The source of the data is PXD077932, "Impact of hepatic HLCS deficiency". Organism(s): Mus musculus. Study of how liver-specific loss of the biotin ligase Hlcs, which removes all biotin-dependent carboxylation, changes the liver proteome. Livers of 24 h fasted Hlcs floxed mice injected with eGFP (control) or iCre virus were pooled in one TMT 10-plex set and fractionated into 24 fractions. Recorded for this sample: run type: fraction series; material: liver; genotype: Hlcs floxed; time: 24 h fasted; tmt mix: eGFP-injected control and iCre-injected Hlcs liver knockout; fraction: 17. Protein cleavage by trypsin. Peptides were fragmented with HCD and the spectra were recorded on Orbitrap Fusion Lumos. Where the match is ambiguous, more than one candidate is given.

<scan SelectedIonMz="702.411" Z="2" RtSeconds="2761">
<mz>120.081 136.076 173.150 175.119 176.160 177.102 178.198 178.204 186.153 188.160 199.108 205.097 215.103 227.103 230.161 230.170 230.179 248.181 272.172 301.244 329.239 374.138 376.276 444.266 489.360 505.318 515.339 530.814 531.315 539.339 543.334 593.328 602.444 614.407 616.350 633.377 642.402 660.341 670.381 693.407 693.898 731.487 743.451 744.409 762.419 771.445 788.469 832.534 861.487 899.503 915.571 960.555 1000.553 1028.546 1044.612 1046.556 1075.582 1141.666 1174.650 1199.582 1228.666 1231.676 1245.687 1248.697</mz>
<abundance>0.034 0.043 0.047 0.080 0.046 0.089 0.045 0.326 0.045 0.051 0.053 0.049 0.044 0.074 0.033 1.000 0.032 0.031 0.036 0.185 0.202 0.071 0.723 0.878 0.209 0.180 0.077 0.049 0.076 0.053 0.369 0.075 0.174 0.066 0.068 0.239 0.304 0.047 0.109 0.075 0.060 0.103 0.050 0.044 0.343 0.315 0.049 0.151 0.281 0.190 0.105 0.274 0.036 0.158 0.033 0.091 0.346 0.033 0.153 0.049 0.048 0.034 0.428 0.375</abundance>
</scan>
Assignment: [+229.1629]-VN[+0.9840]VVEQEK[+229.1629]
Reliability: 0.99
Modified residues: a TMT 6/10/11-plex tag on the N-terminus, deamidation on N2 and a TMT 6/10/11-plex tag on K8
Monoisotopic mass: 1402.8073 Da
Share of listed intensity explained: 64%
Backbone bonds with an ion: 7 of 7
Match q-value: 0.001
Precursor neutral mass: 1402.807 Da
Residues the ladder does not order: none
Interpreted peaks: 230.170 [intact tag] | 444.266 [b2] | 376.276 [y1] | 543.334 [b3] | 1075.582 [y7] | 762.419 [y4] | 771.445 [b5] | 642.402 [b4] | 861.487 [y5] | 960.555 [y6] | 633.377 [y3] | 329.239 [b1] | 899.503 [b6] | 301.244 [a1] | 505.318 [y2] | 1028.546 [b7] | 515.339 [a3] | 693.407 [prec-H2O(2+)] | 616.350 [y3-NH3] | 614.407 [a4] | 693.898 [prec-NH3(2+)] | 743.451 [a5] | 215.103 [internal N[+0.9840]V] | 744.409 [y4-H2O] | 1000.553 [a7]